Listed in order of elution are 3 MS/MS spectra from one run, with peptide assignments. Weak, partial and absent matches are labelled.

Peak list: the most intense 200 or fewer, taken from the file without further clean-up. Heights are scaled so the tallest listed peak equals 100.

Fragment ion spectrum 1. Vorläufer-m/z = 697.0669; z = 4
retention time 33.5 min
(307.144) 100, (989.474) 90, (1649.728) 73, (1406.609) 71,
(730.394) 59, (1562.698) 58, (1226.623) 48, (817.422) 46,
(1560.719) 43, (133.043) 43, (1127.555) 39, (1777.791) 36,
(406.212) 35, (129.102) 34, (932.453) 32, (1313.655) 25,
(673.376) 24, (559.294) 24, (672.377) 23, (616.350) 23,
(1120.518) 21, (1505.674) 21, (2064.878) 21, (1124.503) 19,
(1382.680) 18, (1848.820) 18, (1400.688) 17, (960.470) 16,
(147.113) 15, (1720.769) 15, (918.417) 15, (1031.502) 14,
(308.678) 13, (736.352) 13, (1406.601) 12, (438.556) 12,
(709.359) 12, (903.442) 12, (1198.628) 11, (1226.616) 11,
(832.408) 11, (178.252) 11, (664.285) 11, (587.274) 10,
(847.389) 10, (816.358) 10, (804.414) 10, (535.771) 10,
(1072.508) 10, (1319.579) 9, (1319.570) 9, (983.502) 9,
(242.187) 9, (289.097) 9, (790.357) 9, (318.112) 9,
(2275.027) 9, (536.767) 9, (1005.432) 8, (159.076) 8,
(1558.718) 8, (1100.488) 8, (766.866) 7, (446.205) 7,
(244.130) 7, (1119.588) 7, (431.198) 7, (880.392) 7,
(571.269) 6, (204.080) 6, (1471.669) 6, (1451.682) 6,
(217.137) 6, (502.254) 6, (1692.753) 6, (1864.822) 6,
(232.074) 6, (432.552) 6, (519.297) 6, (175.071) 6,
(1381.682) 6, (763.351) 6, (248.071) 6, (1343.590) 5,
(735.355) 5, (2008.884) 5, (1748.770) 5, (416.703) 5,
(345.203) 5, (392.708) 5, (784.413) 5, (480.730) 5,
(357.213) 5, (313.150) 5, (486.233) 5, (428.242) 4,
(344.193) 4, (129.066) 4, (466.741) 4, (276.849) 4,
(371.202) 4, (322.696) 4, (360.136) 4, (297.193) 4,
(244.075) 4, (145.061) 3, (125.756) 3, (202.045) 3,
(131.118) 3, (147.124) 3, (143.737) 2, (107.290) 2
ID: TM[Oxidation]LC[Carbamidomethyl]AGDARGQKDSC[Carbamidomethyl]QGDSGGPLVC[Carbamidomethyl]K with an M+1 precursor
How sure: 0.85
Molecular formula: C108H182N36O42S4
Monoisotopic mass: 2783.2095 Da
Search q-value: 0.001
Residues whose order the peaks leave open: T1-Q16
Assigned peaks:
129.102,y1-H2O
133.043,immonium C(cam)
147.113,y1
289.097,internal-C[Carbamidomethyl]AG
307.144,y2
308.678,y5++
406.212,y3
486.233,y10-H2O++
519.297,y4
616.350,y5
673.376,y6
730.394,y7
817.422,y8
932.453,y9
989.474,y10
1319.570,b25++

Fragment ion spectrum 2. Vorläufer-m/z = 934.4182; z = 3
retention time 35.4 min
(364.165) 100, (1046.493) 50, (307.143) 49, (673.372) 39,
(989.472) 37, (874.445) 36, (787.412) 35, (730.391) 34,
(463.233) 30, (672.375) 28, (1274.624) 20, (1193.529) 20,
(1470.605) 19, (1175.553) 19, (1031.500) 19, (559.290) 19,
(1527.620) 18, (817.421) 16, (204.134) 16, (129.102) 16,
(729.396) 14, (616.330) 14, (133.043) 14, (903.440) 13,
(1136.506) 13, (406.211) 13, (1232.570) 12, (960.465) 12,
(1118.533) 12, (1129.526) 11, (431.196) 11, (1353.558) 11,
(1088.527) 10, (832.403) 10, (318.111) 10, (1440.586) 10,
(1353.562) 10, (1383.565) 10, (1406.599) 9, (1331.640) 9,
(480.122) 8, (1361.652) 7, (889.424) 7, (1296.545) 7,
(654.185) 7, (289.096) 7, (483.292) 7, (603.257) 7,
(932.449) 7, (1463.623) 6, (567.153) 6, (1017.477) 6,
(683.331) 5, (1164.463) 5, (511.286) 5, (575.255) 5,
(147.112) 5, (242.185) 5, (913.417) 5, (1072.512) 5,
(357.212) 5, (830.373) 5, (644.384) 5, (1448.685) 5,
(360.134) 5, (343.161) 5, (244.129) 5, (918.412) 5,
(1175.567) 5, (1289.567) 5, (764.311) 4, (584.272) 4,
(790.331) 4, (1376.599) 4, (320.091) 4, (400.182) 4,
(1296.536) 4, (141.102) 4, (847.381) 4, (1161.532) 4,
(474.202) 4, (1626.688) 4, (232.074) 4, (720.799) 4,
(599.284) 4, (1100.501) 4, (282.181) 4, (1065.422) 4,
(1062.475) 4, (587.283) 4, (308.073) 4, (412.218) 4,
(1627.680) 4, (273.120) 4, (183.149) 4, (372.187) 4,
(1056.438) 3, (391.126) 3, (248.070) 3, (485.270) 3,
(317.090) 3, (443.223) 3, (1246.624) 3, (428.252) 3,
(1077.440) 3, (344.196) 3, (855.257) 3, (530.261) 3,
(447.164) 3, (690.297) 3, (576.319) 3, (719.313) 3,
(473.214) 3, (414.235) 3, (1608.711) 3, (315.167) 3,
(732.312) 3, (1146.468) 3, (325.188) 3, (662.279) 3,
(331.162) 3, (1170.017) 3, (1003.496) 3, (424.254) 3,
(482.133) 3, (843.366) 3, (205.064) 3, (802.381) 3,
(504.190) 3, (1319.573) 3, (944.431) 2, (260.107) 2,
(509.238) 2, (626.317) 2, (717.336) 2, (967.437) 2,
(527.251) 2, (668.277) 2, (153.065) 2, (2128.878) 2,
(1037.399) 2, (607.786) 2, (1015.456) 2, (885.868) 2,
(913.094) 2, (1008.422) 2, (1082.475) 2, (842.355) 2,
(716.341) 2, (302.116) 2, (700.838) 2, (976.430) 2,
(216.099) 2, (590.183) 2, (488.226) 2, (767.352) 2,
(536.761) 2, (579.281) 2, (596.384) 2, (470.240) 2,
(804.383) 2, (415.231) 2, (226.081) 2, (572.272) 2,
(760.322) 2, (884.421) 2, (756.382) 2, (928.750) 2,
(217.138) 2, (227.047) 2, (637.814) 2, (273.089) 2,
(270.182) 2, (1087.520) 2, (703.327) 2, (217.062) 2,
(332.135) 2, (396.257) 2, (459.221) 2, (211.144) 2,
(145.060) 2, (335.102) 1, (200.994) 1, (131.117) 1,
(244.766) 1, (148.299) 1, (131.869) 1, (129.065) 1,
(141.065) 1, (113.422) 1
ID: IKDAMIC[Carbamidomethyl]AGASGVSSC[Carbamidomethyl]M[Oxidation]GDSGGPLVC[Carbamidomethyl]K[Carbamidomethyl]
How sure: 0.45
Assigned peaks:
129.065,internal-AG
133.043,immonium C(cam)
145.060,internal-SG
183.149,internal-PL-CO
204.134,y1
205.064,internal-M[Oxidation]G
211.144,internal-PL
216.099,internal-GAS
232.074,internal-C[Carbamidomethyl]A
242.185,b2
244.129,internal-KD
248.070,internal-SC[Carbamidomethyl]
260.107,internal-VC[Carbamidomethyl]
273.120,internal-GASG
289.096,internal-C[Carbamidomethyl]AG
308.073,internal-C[Carbamidomethyl]M[Oxidation]
315.167,internal-KDA
317.090,internal-SSC[Carbamidomethyl]-H2O
318.111,internal-DAM
320.091,internal-M[Oxidation]GD
325.188,internal-GGPL
331.162,internal-SGVS
335.102,internal-SSC[Carbamidomethyl]
357.212,b3
360.134,internal-C[Carbamidomethyl]AGA
364.165,y2
428.252,b4
431.196,internal-DAMI
443.223,b8-H2O++
463.233,y3
470.240,internal-PLVC[Carbamidomethyl]
480.122,internal-C[Carbamidomethyl]M[Oxidation]GD
559.290,b5
576.319,y4
579.281,b12-H2O++
637.814,b13++
644.384,a6
668.277,y12-H2O++
672.375,b6
673.372,y5
720.799,y13++
730.391,y6
732.312,y14-CH4SO++
764.311,y14++
787.412,y7
832.403,b7
842.355,y16++
874.445,y8
885.868,y17++
903.440,b8
928.750,precursor-NH3+++
960.465,b9
989.472,y9
1031.500,b10
1046.493,y10
1118.533,b11
1129.526,y11-CH4SO
1170.017,b24++
1175.553,b12
1193.529,y11
1246.624,a13
1274.624,b13
1289.567,y12-CH4SO
1353.558,y12
1361.652,b14
1376.599,y13-CH4SO
1440.586,y13
1448.685,b15
1463.623,y14-CH4SO
1527.620,y14
1608.711,b16
1626.688,y15
1627.680,y15 13C
2128.878,b22

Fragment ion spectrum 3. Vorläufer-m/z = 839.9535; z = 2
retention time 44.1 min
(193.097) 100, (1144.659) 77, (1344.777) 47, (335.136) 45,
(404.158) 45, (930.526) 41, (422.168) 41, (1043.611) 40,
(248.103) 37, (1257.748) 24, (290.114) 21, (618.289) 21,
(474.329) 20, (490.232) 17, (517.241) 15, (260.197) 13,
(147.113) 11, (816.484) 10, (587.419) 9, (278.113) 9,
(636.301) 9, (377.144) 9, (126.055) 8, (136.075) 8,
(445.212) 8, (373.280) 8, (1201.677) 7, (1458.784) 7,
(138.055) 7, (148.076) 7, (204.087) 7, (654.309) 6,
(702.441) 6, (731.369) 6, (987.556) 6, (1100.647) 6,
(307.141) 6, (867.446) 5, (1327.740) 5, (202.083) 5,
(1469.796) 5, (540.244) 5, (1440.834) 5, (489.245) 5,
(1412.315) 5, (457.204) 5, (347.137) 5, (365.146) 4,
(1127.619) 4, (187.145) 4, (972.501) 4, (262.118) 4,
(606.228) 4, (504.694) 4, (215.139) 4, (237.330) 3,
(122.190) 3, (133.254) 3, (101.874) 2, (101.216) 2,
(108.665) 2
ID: [Carbamidomethyl]-YNSLTINNDITLLK
How sure: 0.70
Assigned peaks:
136.075,immonium Y
147.113,y1
187.145,internal-LT-CO
193.097,a1
202.083,internal-NS
215.139,internal-LT
260.197,y2
307.141,a2
335.136,b2
373.280,y3
404.158,b3-H2O
422.168,b3
457.204,internal-INND
474.329,y4
517.241,b4-H2O
587.419,y5
618.289,b5-H2O
636.301,b5
702.441,y6
731.369,b6-H2O
816.484,y7
930.526,y8
1043.611,y9
1144.659,y10
1257.748,y11
1327.740,y12-NH3
1344.777,y12

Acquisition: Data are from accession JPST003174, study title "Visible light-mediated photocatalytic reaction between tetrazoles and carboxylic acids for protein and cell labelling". Proteolysis was carried out with trypsin. Dissociation method: HCD.